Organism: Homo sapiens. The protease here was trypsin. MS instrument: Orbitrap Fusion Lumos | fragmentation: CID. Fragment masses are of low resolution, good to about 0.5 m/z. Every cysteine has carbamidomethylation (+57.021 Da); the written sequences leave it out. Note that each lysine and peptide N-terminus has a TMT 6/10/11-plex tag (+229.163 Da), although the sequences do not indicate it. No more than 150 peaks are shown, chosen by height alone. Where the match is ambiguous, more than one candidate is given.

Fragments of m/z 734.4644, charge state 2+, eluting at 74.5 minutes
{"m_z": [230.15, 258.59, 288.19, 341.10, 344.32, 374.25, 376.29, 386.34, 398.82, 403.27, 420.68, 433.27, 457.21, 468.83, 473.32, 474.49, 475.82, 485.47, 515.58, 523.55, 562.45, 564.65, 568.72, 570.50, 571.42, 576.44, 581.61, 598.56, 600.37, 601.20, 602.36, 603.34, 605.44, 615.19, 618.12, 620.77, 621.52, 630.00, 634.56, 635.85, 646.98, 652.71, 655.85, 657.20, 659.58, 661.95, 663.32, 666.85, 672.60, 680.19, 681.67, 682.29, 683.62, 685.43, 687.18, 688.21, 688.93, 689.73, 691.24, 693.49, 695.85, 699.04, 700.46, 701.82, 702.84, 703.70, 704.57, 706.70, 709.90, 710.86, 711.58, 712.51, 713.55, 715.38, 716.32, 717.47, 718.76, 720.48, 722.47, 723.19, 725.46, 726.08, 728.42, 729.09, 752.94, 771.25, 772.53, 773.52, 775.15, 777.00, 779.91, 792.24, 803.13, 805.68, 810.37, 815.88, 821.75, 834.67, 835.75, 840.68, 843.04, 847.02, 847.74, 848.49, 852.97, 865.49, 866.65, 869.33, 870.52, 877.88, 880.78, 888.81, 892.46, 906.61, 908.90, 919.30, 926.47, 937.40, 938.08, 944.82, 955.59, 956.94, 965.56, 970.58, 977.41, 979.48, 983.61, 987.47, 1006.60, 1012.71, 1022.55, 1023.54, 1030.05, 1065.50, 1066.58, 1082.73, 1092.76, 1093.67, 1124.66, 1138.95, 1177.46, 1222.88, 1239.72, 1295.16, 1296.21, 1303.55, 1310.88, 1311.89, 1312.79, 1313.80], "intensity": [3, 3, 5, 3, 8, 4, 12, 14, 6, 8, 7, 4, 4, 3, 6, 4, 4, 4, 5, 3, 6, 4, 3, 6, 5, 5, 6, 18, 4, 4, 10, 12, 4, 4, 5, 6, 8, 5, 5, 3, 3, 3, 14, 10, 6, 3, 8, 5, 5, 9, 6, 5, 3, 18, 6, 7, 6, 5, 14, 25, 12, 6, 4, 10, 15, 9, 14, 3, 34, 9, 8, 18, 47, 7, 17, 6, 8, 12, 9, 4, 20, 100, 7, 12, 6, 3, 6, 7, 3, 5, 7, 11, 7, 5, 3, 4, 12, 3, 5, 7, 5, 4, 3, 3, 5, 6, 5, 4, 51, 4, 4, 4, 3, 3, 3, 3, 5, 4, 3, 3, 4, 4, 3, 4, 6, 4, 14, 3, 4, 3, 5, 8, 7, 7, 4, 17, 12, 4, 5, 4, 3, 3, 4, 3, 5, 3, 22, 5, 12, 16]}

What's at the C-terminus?
Lysine, symbol K.

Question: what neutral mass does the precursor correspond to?
The m/z less the proton mass (1.00728), all multiplied by 2, is 1466.914 Da.

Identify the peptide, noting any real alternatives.
RVLPPNWK
Estimated confidence: very high
Not ruled out: none

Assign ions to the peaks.
376.29 (y1), 386.34 (b1), 485.47 (b2), 562.45 (y2), 570.50 (a3), 598.56 (b3), 725.46 (precursor-H2O^2), 773.52 (y4), 870.52 (y5), 906.61 (b6), 983.61 (y6), 1082.73 (y7), 1092.76 (b7), 1093.67 (b7 13C)

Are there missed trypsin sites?
Uncut after R1; total 1.

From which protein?
Small ribosomal subunit protein uS15 (RPS13, P62277), residues 133 to 140.

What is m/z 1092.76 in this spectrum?
m/z: 1092.76 | Ion: b7 | Description: the first 7 residues (RVLPPNW), charge 1+